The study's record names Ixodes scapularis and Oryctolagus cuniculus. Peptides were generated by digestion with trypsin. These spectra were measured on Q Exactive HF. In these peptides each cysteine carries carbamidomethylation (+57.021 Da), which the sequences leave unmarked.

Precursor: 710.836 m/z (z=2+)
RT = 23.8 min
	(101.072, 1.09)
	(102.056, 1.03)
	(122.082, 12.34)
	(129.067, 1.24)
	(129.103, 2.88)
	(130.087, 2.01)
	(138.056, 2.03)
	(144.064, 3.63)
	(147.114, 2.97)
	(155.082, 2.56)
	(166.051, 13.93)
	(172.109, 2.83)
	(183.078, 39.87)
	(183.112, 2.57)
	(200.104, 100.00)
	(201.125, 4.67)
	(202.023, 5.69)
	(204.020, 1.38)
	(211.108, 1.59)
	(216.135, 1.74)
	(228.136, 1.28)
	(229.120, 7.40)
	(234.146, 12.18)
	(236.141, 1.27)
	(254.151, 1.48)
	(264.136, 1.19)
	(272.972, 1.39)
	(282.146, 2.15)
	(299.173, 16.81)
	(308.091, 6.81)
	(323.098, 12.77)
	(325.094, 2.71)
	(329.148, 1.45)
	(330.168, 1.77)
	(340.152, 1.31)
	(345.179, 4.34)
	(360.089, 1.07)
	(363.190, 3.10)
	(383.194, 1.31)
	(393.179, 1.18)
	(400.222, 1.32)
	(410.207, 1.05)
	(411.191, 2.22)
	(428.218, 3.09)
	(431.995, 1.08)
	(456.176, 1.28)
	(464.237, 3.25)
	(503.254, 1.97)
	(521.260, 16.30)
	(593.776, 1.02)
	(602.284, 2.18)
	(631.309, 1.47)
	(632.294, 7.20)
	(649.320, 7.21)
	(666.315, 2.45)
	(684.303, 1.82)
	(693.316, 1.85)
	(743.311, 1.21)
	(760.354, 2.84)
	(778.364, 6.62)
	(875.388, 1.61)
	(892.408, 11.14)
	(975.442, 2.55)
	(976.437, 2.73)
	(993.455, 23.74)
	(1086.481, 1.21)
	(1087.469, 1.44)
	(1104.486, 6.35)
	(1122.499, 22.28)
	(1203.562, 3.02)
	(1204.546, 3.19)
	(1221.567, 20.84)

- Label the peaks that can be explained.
  147.114 y1 +K
234.146 y2 +S
363.190 y3 +E
464.237 y4 +T
521.260 y5 +G
649.320 y6 +Q
778.364 y7 +E
892.408 y8 +N
993.455 y9 +T
1122.499 y10 +E
1221.567 y11 +V
200.104 b2 +AQ
299.173 b3 +V
428.218 b4 +E
129.103 y1-H2O
130.087 y1-NH3
216.135 y2-H2O
345.179 y3-H2O
503.254 y5-H2O
631.309 y6-H2O
632.294 y6-NH3
760.354 y7-H2O
875.388 y8-NH3
975.442 y9-H2O
976.437 y9-NH3
1104.486 y10-H2O
1203.562 y11-H2O
1204.546 y11-NH3
602.284 y11-H2O²⁺
666.315 y12-H2O²⁺
183.078 b2-NH3
282.146 b3-NH3
410.207 b4-H2O
411.191 b4-NH3
172.109 a2
400.222 a4
201.125 internal-VE-CO
211.108 internal-VE-H2O
228.136 internal-QV
229.120 internal-VE
330.168 internal-VET
101.072 imm Q
102.056 imm E

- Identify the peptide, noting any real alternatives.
  1. AQVETNEQGTESK	secure

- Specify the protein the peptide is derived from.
  Cuticular protein, putative (IscW_ISCW024407, B7PPI1, Ixodes scapularis), residues 68 to 80.